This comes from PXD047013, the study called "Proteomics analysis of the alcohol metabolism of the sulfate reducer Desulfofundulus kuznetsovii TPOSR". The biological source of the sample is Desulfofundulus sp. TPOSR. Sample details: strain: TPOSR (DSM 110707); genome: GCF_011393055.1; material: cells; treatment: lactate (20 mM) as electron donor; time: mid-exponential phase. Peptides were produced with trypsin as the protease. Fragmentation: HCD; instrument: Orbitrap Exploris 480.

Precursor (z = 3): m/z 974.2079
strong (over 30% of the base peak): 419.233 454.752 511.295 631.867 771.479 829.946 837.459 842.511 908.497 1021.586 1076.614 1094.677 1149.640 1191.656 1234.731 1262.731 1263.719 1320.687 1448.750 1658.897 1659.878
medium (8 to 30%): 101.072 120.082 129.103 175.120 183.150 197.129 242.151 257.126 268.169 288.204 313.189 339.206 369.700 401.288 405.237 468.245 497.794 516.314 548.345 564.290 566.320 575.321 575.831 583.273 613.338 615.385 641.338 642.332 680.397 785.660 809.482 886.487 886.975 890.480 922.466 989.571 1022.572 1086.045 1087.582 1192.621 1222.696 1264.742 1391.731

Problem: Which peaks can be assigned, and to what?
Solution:
- y1 +R, 175.120
- y2 +I, 288.204
- y3 +L, 401.288
- y4 +D, 516.314
- y5 +V, 615.385
- y7 +GV, 771.479
- y8 +A, 842.511
- y9 +F, 989.571
- y10 +S, 1076.614
- y11 +D, 1191.656
- y12 +E, 1320.687
- y13 +A, 1391.731
- y14 +G, 1448.750
- y16 +PI, 1658.897
- y16(2+), 829.946
- y17(2+) +L, 886.487
- b6, 641.338
- b7(2+) +P, 369.700
- b8 +V, 837.459
- b8(2+), 419.233
- b9 +A, 908.497
- b9(2+), 454.752
- b10 +I, 1021.586
- b10(2+), 511.295
- b11 +Q, 1149.640
- b11(2+), 575.321
- b12 +L, 1262.731
- b12(2+), 631.867
- b13(2+) +P, 680.397
- b9-H2O, 890.480
- b11-H2O(2+), 566.320
- a12, 1234.731
- internal PV, 197.129
- internal IQ, 242.151
- internal PVA, 268.169
- internal AIQ, 313.189
- internal QLP, 339.206
- internal PIGAE, 468.245
- internal PIGAED, 583.273
- Q immonium, 101.072
- F immonium, 120.082

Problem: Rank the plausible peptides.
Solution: ERLGANPVAIQLPIGAEDSFAGVVDLIR (near certain)

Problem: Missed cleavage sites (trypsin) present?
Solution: No cut occurred after R2, so the count is 1.

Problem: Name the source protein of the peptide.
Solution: Elongation factor G (fusA, A0A1M6LYS9, Desulfofundulus thermosubterraneus), residues 153 to 180.

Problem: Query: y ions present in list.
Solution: y1, y2, y3, y4, y5, y7, y8, y9, y10, y11, y12, y13, y14, y16 and y17.